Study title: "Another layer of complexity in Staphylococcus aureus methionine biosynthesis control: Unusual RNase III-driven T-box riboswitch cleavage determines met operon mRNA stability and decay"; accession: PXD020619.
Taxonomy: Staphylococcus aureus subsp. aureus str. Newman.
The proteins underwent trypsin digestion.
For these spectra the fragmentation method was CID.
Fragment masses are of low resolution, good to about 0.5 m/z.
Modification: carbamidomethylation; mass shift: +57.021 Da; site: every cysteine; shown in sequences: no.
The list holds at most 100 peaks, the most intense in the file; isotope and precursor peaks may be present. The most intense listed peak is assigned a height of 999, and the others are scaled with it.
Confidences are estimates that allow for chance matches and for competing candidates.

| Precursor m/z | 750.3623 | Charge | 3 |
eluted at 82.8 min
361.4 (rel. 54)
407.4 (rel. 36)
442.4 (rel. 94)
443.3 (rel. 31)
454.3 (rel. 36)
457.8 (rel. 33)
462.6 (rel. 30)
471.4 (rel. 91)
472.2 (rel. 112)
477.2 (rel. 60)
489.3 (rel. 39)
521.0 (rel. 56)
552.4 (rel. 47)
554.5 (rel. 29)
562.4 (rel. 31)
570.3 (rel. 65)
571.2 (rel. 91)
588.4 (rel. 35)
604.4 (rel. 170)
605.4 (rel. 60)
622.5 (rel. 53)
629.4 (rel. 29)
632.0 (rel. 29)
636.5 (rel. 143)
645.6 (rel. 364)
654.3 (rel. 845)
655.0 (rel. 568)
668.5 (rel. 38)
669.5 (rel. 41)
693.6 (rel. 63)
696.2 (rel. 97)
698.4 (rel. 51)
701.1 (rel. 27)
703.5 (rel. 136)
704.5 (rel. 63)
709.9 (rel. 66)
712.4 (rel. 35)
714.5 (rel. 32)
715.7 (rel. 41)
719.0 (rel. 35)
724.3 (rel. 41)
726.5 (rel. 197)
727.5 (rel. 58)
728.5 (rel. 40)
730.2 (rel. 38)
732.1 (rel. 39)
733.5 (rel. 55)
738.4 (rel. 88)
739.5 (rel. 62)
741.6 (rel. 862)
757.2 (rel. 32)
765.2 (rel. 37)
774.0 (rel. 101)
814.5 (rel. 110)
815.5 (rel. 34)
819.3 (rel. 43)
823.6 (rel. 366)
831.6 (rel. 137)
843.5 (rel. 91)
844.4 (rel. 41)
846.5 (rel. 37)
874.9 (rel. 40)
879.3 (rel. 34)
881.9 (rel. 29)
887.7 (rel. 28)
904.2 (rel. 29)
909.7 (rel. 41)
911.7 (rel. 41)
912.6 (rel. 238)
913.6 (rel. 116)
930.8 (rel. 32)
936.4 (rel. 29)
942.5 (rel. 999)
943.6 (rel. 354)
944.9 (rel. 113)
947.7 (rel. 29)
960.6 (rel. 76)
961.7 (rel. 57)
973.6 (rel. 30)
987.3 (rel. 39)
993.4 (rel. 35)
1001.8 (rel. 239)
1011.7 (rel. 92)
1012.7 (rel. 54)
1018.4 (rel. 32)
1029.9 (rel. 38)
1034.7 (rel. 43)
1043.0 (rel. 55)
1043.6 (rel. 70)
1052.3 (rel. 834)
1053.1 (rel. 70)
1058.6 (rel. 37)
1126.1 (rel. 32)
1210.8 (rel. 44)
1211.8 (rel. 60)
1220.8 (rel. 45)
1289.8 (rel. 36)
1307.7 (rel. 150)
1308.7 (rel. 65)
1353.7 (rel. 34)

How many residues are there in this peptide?
Length: 19 residues.

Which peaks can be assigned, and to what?
361.4,y(3)
489.3,y(4)
604.4,y(5)
703.5,y(6)
831.6,y(7)
960.6,y(8)
562.4,y(9)^2
1307.7,y(11)
654.3,y(11)^2
843.5,b(7)
645.6,b(11)^2
709.9,b(12)^2
774.0,b(13)^2
823.6,b(14)^2
944.9,b(16)^2
1001.8,b(17)^2
1052.3,b(18)^2
471.4,y(4)-H2O
636.5,b(11)-H2O^2
814.5,y(7)-NH3 or b(14)-H2O^2
942.5,b(8) or y(16)^2
605.4,y(5)+i
704.5,y(6)+i
844.4,b(7)+i
961.7,y(8)+i
1308.7,y(11)+i

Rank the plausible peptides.
1) DIHYQEGVPSYEQVDQLTK 99%

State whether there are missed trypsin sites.
No.

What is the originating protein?
Staphopain B (sspB, Q99V46), residues 299 to 317.

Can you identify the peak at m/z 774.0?
Peak at m/z 774.0, assigned b(13)^2: the first 13 residues (DIHYQEGVPSYEQ), charge 2+.

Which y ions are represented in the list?
y3, y4, y5, y6, y7, y8, y9 and y11.